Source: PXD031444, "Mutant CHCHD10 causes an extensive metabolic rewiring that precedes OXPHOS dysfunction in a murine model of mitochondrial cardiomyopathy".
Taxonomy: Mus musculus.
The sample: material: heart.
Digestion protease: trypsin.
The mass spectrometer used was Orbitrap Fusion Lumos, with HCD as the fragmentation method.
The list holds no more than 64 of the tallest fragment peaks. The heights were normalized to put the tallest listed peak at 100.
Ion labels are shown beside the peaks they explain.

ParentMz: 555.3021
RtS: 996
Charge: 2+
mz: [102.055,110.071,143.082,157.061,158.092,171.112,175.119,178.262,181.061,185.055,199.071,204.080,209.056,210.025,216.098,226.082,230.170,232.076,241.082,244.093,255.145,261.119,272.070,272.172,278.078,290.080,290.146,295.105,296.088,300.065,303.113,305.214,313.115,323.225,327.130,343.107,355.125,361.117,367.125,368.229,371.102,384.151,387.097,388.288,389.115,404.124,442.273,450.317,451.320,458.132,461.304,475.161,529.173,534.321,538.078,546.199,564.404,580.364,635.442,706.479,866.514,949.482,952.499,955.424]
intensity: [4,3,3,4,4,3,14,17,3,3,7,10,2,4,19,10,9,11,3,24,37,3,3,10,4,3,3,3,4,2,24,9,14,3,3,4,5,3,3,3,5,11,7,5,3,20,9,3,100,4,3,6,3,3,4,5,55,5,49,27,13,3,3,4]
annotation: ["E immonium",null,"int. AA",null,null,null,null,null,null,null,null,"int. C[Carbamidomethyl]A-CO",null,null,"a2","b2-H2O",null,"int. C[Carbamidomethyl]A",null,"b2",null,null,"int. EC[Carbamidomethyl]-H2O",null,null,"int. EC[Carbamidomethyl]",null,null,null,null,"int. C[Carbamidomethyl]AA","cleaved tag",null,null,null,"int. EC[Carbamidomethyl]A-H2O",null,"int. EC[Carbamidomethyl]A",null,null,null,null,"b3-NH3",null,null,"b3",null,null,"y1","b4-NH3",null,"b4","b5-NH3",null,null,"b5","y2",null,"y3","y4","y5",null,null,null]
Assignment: NEC[Carbamidomethyl]AAIK[TMTpro]
Assignment confidence: very high, 98%
Mods: carbamidomethylation on C3 and a TMTpro tag on K7
Formula: C40[13C]7H81N11[15N]2O15S
Monoisotopic mass: 1108.5871 Da
Precursor error: +2.3 ppm
Backbone bonds with an ion: 5 of 6
Organism: Mus musculus
Precursor neutral mass: 1108.590 Da